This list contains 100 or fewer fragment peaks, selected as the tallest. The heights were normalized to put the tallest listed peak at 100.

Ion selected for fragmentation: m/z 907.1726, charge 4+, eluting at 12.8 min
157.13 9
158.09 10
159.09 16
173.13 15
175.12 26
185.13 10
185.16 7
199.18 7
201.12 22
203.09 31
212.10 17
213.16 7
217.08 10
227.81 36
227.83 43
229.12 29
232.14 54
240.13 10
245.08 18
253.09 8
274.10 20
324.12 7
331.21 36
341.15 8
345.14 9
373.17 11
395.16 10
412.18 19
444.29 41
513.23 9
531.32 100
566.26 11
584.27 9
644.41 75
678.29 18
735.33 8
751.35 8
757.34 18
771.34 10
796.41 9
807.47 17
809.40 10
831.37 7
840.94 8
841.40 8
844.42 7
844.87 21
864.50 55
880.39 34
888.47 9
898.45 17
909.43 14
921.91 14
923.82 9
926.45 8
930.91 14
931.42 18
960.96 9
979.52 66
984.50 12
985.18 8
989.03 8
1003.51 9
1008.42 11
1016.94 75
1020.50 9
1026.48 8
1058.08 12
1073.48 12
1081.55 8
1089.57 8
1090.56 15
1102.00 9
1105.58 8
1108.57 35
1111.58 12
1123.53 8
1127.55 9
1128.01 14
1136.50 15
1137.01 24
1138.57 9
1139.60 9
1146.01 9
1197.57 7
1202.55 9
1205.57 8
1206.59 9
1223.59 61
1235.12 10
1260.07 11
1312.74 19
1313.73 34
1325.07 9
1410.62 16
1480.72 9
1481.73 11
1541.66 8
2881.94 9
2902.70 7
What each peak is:
m/z 158.09: y1-NH3
m/z 159.09: W immonium
m/z 173.13: SL-CO internal
m/z 175.12: y1
m/z 185.16: IV-CO internal
m/z 201.12: SL internal
m/z 212.10: b2
m/z 213.16: IV internal
m/z 217.08: DE-CO internal
m/z 229.12: DL internal
m/z 232.14: y2
m/z 245.08: DE internal
m/z 253.09: HD internal
m/z 274.10: TGD internal
m/z 324.12: b3-NH3
m/z 331.21: y3
m/z 341.15: b3
m/z 345.14: ATGD internal
m/z 373.17: EATA internal
m/z 395.16: b4-NH3
m/z 412.18: b4
m/z 444.29: y4
m/z 513.23: b5
m/z 531.32: y5
m/z 566.26: b6-H2O
m/z 584.27: b6
m/z 644.41: y6
m/z 678.29: b12(2+)
m/z 771.34: b13(2+)
m/z 807.47: y7
m/z 841.40: b8
m/z 844.87: b14(2+)
m/z 864.50: y8
m/z 880.39: b15(2+)
m/z 921.91: b16-H2O(2+)
m/z 930.91: b16(2+)
m/z 931.42: b16(2+) M+1
m/z 960.96: y19-NH3(2+)
m/z 979.52: y9
m/z 1008.42: b18-NH3(2+)
m/z 1016.94: b18(2+)
m/z 1073.48: b19(2+)
m/z 1090.56: y10-H2O
m/z 1102.00: b20(2+)
m/z 1108.57: y10
m/z 1136.50: b21-H2O(2+)
m/z 1137.01: b21-H2O(2+) M+1
m/z 1205.57: y11-H2O
m/z 1223.59: y11
m/z 1480.72: y14
m/z 1481.73: y14 M+1
m/z 1541.66: b13
Proposed peptide: NPEATAKEFHDDWFATGDLGSLDEDGYLSIVGR
Probability correct: 0.99
Competing matches: none
Chemical formula: C160H233N41O56; Mass error: -0.9 ppm; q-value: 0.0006

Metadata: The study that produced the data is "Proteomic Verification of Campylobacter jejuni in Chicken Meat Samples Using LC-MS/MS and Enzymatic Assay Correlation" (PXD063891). Bacterial colonies isolated from retail chicken meat, screened with a chromogenic hippuricase assay for Campylobacter jejuni, were analysed by shotgun proteomics to verify species identity. Isolates with both positive and negative enzymatic results were included. Colonies lysed in urea or SDS loading buffer with heat, short SDS-PAGE stacking into one band, in-gel trypsin digestion, desalting; nanoLC C18 20-min gradient, Orbitrap Exploris 240 positive mode DDA. Recorded for this sample: material: bacterial colonies isolated from retail chicken meat; medium: selective agar, microaerobic, 37 °C; extract: whole-cell lysate, in-gel trypsin digest. Proteolysis: trypsin. Instrument = Orbitrap Exploris 240.